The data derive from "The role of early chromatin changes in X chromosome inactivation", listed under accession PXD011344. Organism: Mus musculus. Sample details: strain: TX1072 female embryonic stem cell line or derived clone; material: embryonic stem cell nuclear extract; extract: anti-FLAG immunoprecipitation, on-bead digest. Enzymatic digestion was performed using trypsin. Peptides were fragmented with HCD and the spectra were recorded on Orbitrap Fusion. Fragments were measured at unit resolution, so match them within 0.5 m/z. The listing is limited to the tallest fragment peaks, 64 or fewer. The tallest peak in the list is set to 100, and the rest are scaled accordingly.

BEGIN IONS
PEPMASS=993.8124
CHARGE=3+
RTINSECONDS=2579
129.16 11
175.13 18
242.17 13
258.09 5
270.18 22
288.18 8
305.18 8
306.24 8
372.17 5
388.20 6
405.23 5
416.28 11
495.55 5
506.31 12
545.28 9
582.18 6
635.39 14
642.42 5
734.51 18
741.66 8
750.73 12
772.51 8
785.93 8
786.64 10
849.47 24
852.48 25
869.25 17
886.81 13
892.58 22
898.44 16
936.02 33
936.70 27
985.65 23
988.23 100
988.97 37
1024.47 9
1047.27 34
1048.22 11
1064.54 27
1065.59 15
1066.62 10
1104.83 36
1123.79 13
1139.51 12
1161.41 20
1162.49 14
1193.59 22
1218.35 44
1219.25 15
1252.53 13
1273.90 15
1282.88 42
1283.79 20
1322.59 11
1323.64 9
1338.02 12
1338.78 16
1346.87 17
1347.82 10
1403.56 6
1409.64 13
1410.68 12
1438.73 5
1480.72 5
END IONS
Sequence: SSLQENLDLKDKQASEENTDVETVMR
ID confidence: 0.99
Modified residues: none; Share of listed intensity explained: 63%; Backbone bonds with an ion: 18 of 25; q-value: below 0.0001; Protein match: Supervillin (Svil, Q8K4L3); Residues: 983-1008; Protein's organism: Mus musculus; Precursor neutral mass: 2978.415 Da; Order not fixed by the main ion series: S1-L3, L9-D11, K12-Q13, N18-T19, M25-R26
Fragment ions: 175.13 [y1 or b2], 270.18 [b3-H2O], 306.24 [y2], 405.23 [y3], 416.28 [b4], 506.31 [y4], 545.28 [b5], 635.39 [y5], 642.42 [b6-NH3], 734.51 [y6], 741.66 [b13-H2O++], 750.73 [b13++], 772.51 [b7], 785.93 [b14++], 849.47 [y7], 869.25 [y15++], 898.44 [y23+++], 936.02 [y24+++ or b25+++], 988.23 [parent-H2O+++], 1047.27 [y18++], 1064.54 [y9], 1065.59 [y9 13C], 1104.83 [y19++], 1123.79 [b20++], 1161.41 [y20++], 1193.59 [y10], 1218.35 [y21++], 1282.88 [y22++], 1322.59 [y11], 1323.64 [y11 13C], 1346.87 [y23++], 1409.64 [y12], 1410.68 [y12 13C], 1480.72 [y13]